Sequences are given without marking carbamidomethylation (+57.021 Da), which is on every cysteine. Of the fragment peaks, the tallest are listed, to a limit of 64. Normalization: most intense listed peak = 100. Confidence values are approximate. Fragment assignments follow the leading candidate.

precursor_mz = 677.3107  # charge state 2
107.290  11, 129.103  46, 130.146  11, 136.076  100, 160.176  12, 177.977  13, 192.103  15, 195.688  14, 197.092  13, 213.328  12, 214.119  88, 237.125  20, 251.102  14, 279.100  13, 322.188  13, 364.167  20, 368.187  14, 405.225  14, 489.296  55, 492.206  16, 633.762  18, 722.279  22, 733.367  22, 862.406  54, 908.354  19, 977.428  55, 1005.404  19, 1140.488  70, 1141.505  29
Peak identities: 489.296 is y3 +WRK; 733.367 is y5 +EN(+0.98); 862.406 is y6 +E; 977.428 is y7 +D; 1140.488 is y8 +Y; 214.119 is b2 +VN; 492.206 is b4 +YD; 129.103 is y1-H2O; 197.092 is b2-NH3; 251.102 is internal YD-CO; 279.100 is internal YD; 136.076 is imm(Y)
Top hit: VNYDEEN(+0.98)WRK (confidence 99%)
Modifications: deamidation on N7; Monoisotopic mass: 1352.5997 Da; Precursor mass error: +5.3 ppm; Explained intensity: 66%; Source protein: Aminopeptidase N (ANPEP, P15144); Protein's organism: Homo sapiens; Observed mass: 1352.607 Da; Residues the ladder does not order: V1-N2, E6-N7, W8-K10

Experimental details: The origin of the sample is Homo sapiens. The sample: strain: HMEC; material: cell line. Proteins were subjected to digestion with trypsin. Fragmentation was carried out by HCD.